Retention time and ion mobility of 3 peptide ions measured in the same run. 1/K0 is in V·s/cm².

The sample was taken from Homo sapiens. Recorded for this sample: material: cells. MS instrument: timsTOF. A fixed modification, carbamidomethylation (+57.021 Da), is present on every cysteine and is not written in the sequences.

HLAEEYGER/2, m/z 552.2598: 8.5 min, 1/K0 0.890
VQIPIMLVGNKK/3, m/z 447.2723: 51.7 min, 1/K0 0.775
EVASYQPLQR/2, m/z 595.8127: 22.9 min, 1/K0 0.909